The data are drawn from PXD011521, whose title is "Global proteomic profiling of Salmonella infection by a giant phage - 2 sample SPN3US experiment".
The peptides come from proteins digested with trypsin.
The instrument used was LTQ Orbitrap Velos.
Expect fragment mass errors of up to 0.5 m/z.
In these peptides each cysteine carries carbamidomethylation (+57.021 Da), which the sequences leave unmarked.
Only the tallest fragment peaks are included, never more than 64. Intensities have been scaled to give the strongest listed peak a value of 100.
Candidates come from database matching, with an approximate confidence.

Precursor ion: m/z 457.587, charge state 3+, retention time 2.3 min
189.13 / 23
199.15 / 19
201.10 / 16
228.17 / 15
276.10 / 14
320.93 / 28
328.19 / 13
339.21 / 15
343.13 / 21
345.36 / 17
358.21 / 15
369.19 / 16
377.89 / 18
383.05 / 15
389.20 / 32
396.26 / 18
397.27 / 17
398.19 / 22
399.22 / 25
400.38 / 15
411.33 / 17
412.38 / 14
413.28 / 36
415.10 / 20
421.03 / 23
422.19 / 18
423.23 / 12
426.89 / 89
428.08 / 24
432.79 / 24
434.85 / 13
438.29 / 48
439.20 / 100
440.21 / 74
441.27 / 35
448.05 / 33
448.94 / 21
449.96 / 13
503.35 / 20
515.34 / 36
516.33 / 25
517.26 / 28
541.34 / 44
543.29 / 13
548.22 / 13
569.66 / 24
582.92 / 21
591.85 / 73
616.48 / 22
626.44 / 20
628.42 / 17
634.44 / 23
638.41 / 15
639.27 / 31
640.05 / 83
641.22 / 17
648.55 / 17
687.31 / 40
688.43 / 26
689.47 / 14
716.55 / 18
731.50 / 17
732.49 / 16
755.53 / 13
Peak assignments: y2 = 189.13, y3 = 276.10, y4 = 389.20, y5 = 517.26, y6 = 616.48, b4 = 413.28, b6 = 541.34, b7^2 = 320.93, b12^2 = 591.85, b13^2 = 648.55, a2 = 201.10
What it could be:
  LDLAAGVDVQISLG: good
Monoisotopic mass: 1369.7453 Da
Intensity explained: 20%
Observed mass: 1369.739 Da